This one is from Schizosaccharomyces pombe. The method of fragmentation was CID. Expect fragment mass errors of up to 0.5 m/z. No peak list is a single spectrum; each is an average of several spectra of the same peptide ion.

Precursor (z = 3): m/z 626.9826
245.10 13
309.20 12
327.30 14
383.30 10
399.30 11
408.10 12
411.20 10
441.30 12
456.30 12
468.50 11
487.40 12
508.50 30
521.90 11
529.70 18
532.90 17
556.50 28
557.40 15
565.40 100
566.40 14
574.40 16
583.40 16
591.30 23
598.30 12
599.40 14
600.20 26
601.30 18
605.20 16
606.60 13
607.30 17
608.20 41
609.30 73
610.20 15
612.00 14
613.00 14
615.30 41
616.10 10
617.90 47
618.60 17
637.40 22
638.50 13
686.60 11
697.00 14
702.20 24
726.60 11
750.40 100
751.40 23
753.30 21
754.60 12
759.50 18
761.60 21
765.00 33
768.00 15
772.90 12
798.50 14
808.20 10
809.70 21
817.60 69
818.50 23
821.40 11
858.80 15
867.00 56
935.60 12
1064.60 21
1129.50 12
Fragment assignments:
637.40,y5
750.40,y6
821.40,y7
935.60,y8
468.50,y8²⁺
1064.60,y9
532.90,y9²⁺
697.00,y12²⁺
761.60,y13²⁺
245.10,b2
529.70,b9²⁺
1129.50,b10
565.40,b10²⁺
686.60,b12²⁺
768.00,b13²⁺
817.60,b14²⁺
867.00,b15²⁺
327.30,y3-H2O
751.40,y6 isotope
ID: DEIENTIENALEYVVK [0.99]
Formula: C82H131N19O31
Calculated mass: 1877.9258 Da
Protein: Lanosterol synthase erg7 (erg7, Q10231)
Protein positions: 549-564
Species: Schizosaccharomyces pombe